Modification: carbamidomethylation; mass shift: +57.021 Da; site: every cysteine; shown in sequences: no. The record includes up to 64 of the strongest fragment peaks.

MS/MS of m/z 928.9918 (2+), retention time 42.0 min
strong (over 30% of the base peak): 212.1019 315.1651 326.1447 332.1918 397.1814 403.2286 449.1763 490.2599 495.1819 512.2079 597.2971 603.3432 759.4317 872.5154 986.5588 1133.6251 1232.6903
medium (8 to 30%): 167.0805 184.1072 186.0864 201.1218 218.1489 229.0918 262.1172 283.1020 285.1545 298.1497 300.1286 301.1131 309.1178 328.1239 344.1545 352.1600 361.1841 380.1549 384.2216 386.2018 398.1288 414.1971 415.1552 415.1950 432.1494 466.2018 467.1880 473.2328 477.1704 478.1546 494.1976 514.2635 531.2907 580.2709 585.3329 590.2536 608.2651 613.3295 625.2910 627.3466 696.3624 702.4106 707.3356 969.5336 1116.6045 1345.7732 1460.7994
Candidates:
1. PNNADLVFNLGVLSANAK [more likely than not]
2. NPNADLVFNLGVLSANAK [less likely]
The order of two neighbouring residues is in doubt.
Ion assignments (top candidate): 212.1019 -> b(2) | 512.2079 -> b(5) | 490.2599 -> y(5) | 326.1447 -> b(3) | 1133.6251 -> y(11) | 603.3432 -> y(6) | 759.4317 -> y(8) | 495.1819 -> b(5)-17 | 397.1814 -> b(4) | 332.1918 -> y(3) | 403.2286 -> y(4) | 1232.6903 -> y(12) | 986.5588 -> y(10) | 597.2971 -> a(6) | 872.5154 -> y(9) | 315.1651 -> y(3)-17 | 380.1549 -> b(4)-17 | 625.2910 -> b(6) | 608.2651 -> b(6)-17 | 494.1976 -> b(5)-18 | 415.1552 -> NNAD internal | 301.1131 -> NAD internal | 1345.7732 -> y(13) | 309.1178 -> b(3)-17 | 218.1489 -> y(2) | 184.1072 -> a(2) | 262.1172 -> FN internal | 702.4106 -> y(7) | 386.2018 -> y(4)-17 | 186.0864 -> NA internal | 707.3356 -> b(7)-17 | 298.1497 -> a(3) | 1116.6045 -> y(11)-17 | 229.0918 -> NN internal | 1460.7994 -> y(14) | 344.1545 -> SANA internal | 300.1286 -> NNA internal | 585.3329 -> y(6)-18 | 414.1971 -> NADL internal | 361.1841 -> VFN internal | 201.1218 -> y(2)-17 | 285.1545 -> NLG internal | 384.2216 -> NLGV internal | 473.2328 -> y(5)-17 | 969.5336 -> y(10)-17

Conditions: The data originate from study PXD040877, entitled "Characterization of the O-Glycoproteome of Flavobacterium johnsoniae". The sample originates from Flavobacterium johnsoniae UW101. Conditions of this sample: strain: UW101; material: soluble fraction; extract: SDS-PAGE gel bands, trypsin digest. Digestion of the proteins employed trypsin. The instrument in this experiment was Orbitrap Fusion Lumos.